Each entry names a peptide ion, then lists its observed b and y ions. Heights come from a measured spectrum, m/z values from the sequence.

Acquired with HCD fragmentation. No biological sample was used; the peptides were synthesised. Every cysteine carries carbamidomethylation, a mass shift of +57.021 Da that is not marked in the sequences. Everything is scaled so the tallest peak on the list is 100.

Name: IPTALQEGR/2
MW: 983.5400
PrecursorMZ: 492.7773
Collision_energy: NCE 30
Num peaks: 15
175.119 6 y1
211.144 16 b2
232.140 6 y2
301.666 1 y5++
312.192 3 b3
361.183 4 y3
383.229 4 b4
387.709 2 y7++
436.235 100 y8++
489.242 11 y4
602.326 15 y5
673.363 26 y6
774.410 56 y7
810.436 2 b8
871.463 20 y8

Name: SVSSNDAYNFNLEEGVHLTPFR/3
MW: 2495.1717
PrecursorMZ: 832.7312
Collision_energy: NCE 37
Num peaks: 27
175.119 33 y1
187.108 83 b2
274.140 16 b3
322.187 4 y2
385.719 17 y6++
419.240 100 y3
435.253 2 y7++
463.764 5 y8++
520.288 77 y4
528.285 7 y9++
590.242 3 b6
592.807 7 y10++
633.372 51 y5
649.349 13 y11++
706.370 12 y12++
770.431 89 y6
779.904 8 y13++
836.926 5 y14++
869.499 12 y7
926.521 63 y8
1055.563 53 y9
1184.606 60 y10
1297.690 29 y11
1411.733 34 y12
1558.801 14 y13
1672.844 11 y14
1835.907 3 y15

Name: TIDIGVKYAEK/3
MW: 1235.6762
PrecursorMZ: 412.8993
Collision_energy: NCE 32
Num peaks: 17
147.113 35 y1
215.139 14 b2
276.155 14 y2
319.679 7 y5++
330.166 7 b3
347.193 24 y3
369.213 4 y6++
397.724 40 y7++
454.266 37 y8++
510.256 53 y4
511.779 36 y9++
568.322 7 y10++
638.351 47 y5
737.419 12 y6
794.441 100 y7
907.525 7 y8
1022.552 8 y9

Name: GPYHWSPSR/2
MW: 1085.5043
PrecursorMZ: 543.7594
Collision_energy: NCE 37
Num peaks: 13
155.081 41 b2
175.119 73 y1
318.145 3 b3
359.204 14 y3
385.191 31 y6++
446.236 57 y4
455.204 9 b4
515.249 2 y8++
632.315 100 y5
641.283 3 b5
728.315 2 b6
769.374 40 y6
932.437 24 y7

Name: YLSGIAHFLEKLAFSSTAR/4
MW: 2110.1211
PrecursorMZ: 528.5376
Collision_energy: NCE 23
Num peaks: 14
277.155 14 b2
434.236 1 y4
521.268 4 y5
526.619 2 y14+++
583.321 4 y16+++
611.843 1 y11++
612.332 100 y17+++
650.027 13 y18+++
668.336 4 y6
685.377 2 y12++
739.373 4 y7
753.907 2 y13++
789.425 2 y14++
852.457 1 y8

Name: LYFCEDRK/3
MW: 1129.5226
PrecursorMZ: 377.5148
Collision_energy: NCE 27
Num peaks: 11
147.113 7 y1
152.111 5 y2++
277.155 5 b2
303.214 17 y2
354.161 36 y5++
418.241 14 y3
427.695 100 y6++
509.227 60 y7++
547.283 43 y4
707.314 100 y5
854.383 20 y6

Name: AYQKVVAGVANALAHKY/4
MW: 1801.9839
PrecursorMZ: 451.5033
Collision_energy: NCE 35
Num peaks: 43
182.081 27 y1
224.121 3 y3++
235.108 48 b2
259.640 6 y4++
310.176 100 y2
316.182 11 y5++
329.519 1 y9+++
345.203 3 b6++
351.700 12 y6++
363.166 42 b3
380.721 1 b7++
405.228 3 y12+++
408.722 25 y7++
409.232 12 b8++
444.240 63 y8++
447.235 80 y3
458.766 5 b9++
491.261 22 b4
493.775 11 y9++
494.285 9 b10++
518.272 79 y4
522.285 32 y10++
523.635 1 y15+++
551.306 4 b11++
557.804 26 y11++
586.825 2 b12++
590.330 79 b5
607.338 6 y12++
631.356 44 y5
656.872 2 y13++
689.398 21 b6
702.393 41 y6
720.920 3 y14++
760.435 3 b7
816.436 41 y7
817.457 32 b8
887.473 50 y8
916.525 8 b9
986.542 2 y9
987.562 4 b10
1043.563 8 y10
1114.600 7 y11
1213.669 1 y12

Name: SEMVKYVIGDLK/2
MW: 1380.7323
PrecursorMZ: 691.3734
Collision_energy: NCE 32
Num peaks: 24
147.113 40 y1
217.082 100 b2
260.197 86 y2
348.122 87 b3
375.224 6 y3
432.245 27 y4
447.191 20 b4
468.282 11 y8++
517.816 6 y9++
545.329 29 y5
575.286 4 b5
583.336 24 y10++
644.398 26 y6
647.857 4 y11++
738.349 20 b6
807.461 64 y7
837.417 17 b7
935.556 60 y8
950.502 9 b8
1007.523 1 b9
1034.625 23 y9
1122.550 21 b10
1165.665 13 y10
1235.634 3 b11

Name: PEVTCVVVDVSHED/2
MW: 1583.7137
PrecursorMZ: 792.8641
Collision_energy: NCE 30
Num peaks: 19
227.103 100 b2
326.171 40 b3
400.146 21 y3
427.219 16 b4
487.178 27 y4
586.247 10 y5
587.249 12 b5
661.824 9 b12++
686.318 10 b6
701.274 21 y6
726.345 11 b13++
785.386 11 b7
800.342 25 y7
899.411 25 y8
998.479 13 y9
999.482 13 b9
1158.510 14 y10
1259.557 28 y11
1358.626 19 y12